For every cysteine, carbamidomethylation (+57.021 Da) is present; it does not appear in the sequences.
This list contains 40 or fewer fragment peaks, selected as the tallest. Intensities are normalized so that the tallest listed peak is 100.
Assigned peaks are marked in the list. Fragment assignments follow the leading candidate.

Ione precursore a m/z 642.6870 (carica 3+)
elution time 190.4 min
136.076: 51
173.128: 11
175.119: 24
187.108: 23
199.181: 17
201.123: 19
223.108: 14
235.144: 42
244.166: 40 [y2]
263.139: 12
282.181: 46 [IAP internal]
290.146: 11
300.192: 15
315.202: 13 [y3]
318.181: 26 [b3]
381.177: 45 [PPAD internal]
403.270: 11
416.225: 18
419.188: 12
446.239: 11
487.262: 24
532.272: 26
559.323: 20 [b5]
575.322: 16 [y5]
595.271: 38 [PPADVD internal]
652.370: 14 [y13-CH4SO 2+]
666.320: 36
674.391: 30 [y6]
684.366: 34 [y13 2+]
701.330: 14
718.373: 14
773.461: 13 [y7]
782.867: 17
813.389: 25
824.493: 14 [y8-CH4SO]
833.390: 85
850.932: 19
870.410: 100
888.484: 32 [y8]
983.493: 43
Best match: FGLIQPPADVDVVM(ox)IAPK [0.90]
Mods: oxidation on M14 | Calculated monoisotopic mass: 1925.0332 Da | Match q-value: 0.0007 | Observed mass: 1925.039 Da

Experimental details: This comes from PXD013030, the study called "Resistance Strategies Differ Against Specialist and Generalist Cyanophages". Experimental condition: organism: Synechococcus; treatment: cyanophage infection. Proteins were digested with trypsin. Acquisition details: instrument Q Exactive, fragmentation HCD.